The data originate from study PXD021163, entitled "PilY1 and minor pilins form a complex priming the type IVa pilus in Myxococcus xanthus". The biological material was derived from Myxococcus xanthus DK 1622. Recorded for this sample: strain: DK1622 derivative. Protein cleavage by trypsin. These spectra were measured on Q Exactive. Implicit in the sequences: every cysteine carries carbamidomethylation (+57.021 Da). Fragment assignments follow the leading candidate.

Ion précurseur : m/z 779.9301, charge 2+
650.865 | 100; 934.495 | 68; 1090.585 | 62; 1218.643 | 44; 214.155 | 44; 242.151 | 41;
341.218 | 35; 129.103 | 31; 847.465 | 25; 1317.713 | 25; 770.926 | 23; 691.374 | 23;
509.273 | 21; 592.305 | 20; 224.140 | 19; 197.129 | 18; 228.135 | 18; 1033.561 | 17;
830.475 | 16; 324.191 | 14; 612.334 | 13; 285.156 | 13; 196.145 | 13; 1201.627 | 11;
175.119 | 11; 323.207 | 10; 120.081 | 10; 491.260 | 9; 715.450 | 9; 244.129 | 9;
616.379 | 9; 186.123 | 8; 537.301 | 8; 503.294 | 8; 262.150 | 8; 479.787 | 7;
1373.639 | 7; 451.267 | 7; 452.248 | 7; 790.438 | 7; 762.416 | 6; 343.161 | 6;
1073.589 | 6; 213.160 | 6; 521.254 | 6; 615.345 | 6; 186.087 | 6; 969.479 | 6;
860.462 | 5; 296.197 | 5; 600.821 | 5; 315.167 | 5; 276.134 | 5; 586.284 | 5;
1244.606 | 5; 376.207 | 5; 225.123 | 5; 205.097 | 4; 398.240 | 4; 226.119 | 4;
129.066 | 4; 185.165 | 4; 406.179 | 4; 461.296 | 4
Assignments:
y1: 175.12
y2: 262.15
y4: 491.26
y5: 592.31
y6: 691.37
y7: 790.44
y8: 847.47
y9: 934.50
y10: 1033.56
y11: 1090.59
y12: 1218.64
y13: 1317.71
b2: 242.15
b3: 341.22
y12-NH3: 1201.63
y12-H2O++: 600.82
b2-H2O: 224.14
b2-NH3: 225.12
b3-H2O: 323.21
b3-NH3: 324.19
b4-H2O: 451.27
b4-NH3: 452.25
b5-NH3: 509.27
a2: 214.16
parent-H2O++: 770.93
internal LV-CO: 185.17
internal QG: 186.09
internal LV: 213.16
internal GVS-H2O: 226.12
internal VQ: 228.14
internal GVS: 244.13
internal VQG: 285.16
internal LVQG: 398.24
Match: QLVQGVSGVVTTQSR (near certain, 99%)
Theoretical neutral mass: 1557.8475 Da; Precursor error: -1.2 ppm; Share of listed intensity explained: 65%; Bonds covered: 12 of 14; Protein's organism: Myxococcus xanthus; Measured neutral mass: 1557.846 Da; Residues whose order the peaks leave open: Q1-L2, T12-Q13